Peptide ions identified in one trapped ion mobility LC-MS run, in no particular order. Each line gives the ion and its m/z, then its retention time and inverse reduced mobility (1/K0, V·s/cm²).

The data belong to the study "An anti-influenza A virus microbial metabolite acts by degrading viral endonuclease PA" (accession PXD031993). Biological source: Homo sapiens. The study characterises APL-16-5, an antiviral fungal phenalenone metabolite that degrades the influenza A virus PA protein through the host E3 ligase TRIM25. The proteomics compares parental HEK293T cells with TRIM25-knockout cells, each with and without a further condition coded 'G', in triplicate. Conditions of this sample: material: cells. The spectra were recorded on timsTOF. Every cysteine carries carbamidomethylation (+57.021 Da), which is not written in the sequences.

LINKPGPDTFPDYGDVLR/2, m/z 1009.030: 53.9 min, 1/K0 1.194
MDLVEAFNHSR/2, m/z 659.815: 44.1 min, 1/K0 0.998
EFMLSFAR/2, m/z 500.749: 58.7 min, 1/K0 0.857
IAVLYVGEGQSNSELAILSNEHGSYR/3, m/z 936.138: 63.4 min, 1/K0 1.154
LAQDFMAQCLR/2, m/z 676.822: 45.2 min, 1/K0 0.971
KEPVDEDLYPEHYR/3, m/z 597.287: 24.8 min, 1/K0 0.902
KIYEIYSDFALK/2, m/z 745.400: 53.6 min, 1/K0 1.053
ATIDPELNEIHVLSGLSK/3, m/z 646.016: 64.1 min, 1/K0 0.892
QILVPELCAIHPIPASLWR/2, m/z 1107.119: 80.7 min, 1/K0 1.326
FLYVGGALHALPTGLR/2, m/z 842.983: 64.6 min, 1/K0 1.187
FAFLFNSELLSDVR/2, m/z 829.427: 84.9 min, 1/K0 1.099
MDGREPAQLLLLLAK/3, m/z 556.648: 77.9 min, 1/K0 0.844
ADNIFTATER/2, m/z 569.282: 31.2 min, 1/K0 0.873
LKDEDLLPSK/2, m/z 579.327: 23.6 min, 1/K0 0.925
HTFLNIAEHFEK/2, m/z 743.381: 42.2 min, 1/K0 1.052
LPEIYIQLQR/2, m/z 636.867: 59.6 min, 1/K0 0.956
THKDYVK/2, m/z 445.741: 0.5 min, 1/K0 0.819
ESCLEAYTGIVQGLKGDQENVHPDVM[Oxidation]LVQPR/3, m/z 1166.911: 65.0 min, 1/K0 1.208
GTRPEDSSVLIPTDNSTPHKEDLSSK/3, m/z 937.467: 24.6 min, 1/K0 1.022
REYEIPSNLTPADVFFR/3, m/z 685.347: 70.8 min, 1/K0 0.905
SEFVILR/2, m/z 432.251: 44.8 min, 1/K0 0.800
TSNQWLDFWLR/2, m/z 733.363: 83.2 min, 1/K0 0.997
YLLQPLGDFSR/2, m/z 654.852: 63.8 min, 1/K0 1.005
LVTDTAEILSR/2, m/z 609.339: 41.7 min, 1/K0 0.932
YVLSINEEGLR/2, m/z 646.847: 47.6 min, 1/K0 0.971
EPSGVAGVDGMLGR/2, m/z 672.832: 42.3 min, 1/K0 0.989
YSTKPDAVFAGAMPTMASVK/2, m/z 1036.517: 53.0 min, 1/K0 1.213
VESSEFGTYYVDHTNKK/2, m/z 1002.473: 24.1 min, 1/K0 1.159
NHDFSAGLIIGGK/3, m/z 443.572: 40.8 min, 1/K0 0.772
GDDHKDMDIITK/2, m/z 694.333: 14.9 min, 1/K0 0.981
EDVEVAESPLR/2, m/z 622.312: 31.2 min, 1/K0 0.912
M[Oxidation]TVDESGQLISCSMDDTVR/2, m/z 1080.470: 45.2 min, 1/K0 1.209
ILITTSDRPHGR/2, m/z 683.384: 12.1 min, 1/K0 1.012
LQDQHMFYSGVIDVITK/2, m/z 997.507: 66.9 min, 1/K0 1.189
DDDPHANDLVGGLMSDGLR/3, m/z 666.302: 60.5 min, 1/K0 0.881
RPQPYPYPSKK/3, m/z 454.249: 7.9 min, 1/K0 0.785
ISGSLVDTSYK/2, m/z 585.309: 28.1 min, 1/K0 0.902
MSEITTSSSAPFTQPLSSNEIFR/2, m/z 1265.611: 68.6 min, 1/K0 1.290
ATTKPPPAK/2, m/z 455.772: 5.0 min, 1/K0 0.885
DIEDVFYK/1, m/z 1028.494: 48.9 min, 1/K0 1.197
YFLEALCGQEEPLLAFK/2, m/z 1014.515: 82.8 min, 1/K0 1.217
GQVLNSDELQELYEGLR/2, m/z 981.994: 73.8 min, 1/K0 1.175
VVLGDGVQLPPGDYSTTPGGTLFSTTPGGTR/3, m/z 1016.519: 73.8 min, 1/K0 1.042
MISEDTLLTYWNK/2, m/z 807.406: 70.7 min, 1/K0 1.068
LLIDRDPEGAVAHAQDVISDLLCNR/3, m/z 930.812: 80.8 min, 1/K0 1.028
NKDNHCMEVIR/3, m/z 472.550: 9.4 min, 1/K0 0.815
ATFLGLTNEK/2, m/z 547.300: 41.5 min, 1/K0 0.889
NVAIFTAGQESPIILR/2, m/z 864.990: 68.5 min, 1/K0 1.098
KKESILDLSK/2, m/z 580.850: 19.4 min, 1/K0 0.914
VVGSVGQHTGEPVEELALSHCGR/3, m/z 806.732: 34.8 min, 1/K0 1.089
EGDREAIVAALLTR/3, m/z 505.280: 57.5 min, 1/K0 0.807
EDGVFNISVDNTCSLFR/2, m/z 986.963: 74.3 min, 1/K0 1.162
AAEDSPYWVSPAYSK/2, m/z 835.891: 43.3 min, 1/K0 1.047
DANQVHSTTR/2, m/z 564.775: 6.3 min, 1/K0 0.890
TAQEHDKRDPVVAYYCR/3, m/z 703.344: 14.8 min, 1/K0 0.906
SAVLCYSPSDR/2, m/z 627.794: 25.9 min, 1/K0 0.931
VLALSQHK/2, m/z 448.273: 10.9 min, 1/K0 0.842
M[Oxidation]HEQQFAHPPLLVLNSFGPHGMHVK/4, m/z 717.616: 52.0 min, 1/K0 1.004
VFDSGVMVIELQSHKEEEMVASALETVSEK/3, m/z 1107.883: 83.6 min, 1/K0 1.247
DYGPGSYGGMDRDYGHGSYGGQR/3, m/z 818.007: 25.1 min, 1/K0 0.930
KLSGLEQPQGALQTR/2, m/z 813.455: 25.1 min, 1/K0 1.081
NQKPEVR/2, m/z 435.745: 4.5 min, 1/K0 0.815
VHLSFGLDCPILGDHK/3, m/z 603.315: 55.7 min, 1/K0 0.885
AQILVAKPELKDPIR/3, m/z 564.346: 37.2 min, 1/K0 0.906
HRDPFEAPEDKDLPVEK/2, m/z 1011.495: 26.0 min, 1/K0 1.208
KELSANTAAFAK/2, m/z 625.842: 16.2 min, 1/K0 0.946